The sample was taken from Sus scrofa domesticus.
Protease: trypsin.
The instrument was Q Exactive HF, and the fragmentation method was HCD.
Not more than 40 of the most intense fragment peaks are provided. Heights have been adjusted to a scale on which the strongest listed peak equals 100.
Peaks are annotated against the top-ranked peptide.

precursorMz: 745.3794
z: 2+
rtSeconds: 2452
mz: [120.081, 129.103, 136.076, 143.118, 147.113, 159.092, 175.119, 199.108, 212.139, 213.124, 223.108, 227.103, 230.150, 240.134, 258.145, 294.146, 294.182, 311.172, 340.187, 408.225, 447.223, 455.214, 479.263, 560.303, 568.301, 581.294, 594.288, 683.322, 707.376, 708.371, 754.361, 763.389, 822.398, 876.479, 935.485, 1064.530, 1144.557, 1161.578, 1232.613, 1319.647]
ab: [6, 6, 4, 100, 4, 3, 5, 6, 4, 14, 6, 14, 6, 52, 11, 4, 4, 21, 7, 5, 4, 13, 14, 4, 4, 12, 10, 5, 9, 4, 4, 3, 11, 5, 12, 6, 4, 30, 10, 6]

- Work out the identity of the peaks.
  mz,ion
147.113,y1
294.182,y2
408.225,y3
479.263,y4
594.288,y5
707.376,y6
822.398,y7
935.485,y8
1064.530,y9
1161.578,y10
581.294,y10^2
1232.613,y11
1319.647,y12
258.145,b2
129.103,y1-H2O
1144.557,y10-NH3
240.134,b2-H2O
311.172,b3-H2O
143.118,a1
230.150,a2
199.108,internal-PE-CO
227.103,internal-PE
340.187,internal-PEL
455.214,internal-PELD
568.301,internal-PELDI
683.322,internal-PELDID
120.081,imm F

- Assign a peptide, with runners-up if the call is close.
  - [Carbamidomethyl]-LSAPELDIDANFK (85%)

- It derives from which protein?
  Titin (A0A480SN35), residues 23127 to 23139 (other genes whose proteins hold it: 18).

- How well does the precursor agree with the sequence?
  Since the calculated m/z is 745.3803, the error works out to -1.2 ppm.

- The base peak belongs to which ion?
  The identity of the m/z 143.118 peak is a1: the first residue (L), charge 1+, minus CO.